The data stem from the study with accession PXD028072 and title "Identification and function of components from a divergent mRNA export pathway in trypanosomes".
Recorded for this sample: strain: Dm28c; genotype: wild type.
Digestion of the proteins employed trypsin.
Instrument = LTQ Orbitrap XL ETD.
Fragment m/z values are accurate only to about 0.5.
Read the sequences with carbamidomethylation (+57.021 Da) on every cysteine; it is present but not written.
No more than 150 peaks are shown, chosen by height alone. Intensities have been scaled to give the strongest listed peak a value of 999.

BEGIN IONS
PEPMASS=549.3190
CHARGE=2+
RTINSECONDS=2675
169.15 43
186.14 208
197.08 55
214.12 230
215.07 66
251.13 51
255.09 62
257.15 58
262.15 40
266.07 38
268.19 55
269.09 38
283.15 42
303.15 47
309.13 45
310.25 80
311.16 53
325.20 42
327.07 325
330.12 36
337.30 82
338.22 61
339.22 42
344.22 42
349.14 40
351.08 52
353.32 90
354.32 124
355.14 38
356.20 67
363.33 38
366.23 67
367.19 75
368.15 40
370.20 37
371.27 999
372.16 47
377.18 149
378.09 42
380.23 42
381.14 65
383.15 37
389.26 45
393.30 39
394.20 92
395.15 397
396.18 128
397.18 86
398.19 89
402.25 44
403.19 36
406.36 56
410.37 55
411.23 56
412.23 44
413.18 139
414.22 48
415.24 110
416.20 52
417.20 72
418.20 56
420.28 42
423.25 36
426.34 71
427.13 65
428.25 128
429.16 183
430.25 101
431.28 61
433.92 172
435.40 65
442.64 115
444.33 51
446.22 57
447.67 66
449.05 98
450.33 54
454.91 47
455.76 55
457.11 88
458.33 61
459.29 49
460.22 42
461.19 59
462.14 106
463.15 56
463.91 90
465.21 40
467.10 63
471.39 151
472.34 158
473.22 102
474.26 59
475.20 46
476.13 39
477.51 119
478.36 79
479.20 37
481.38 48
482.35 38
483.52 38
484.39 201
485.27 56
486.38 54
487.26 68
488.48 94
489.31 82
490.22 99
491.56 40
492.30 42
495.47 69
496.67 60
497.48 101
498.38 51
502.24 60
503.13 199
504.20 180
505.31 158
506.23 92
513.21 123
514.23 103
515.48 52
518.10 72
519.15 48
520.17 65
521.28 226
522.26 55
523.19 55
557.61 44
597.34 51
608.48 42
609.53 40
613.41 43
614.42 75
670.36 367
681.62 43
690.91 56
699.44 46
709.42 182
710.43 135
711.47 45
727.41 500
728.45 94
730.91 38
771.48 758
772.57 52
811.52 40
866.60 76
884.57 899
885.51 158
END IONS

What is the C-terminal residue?
R = arginine.

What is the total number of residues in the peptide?
Peptide length = 10 residues.

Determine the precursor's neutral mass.
In daltons, 1096.623, from (m/z − 1.00728) × 2.

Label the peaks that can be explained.
a2 = 186.14; b2-NH3 = 197.08; b2 = 214.12; b3-NH3 = 310.25; b3 = 327.07; y3-H2O = 353.32; y3 = 371.27; y3+i = 372.16; b4-NH3 = 411.23; b4 = 428.25; y4 = 484.39; y4+i = 485.27; b6-NH3 = 597.34; b6 = 614.42; y6 = 670.36; b7-H2O = 709.42; b7 = 727.41; b7+i = 728.45; y7 = 771.48; y7+i = 772.57; y8 = 884.57; y8+i = 885.51

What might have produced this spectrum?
{"NVLTEGIPVR": "almost certain"}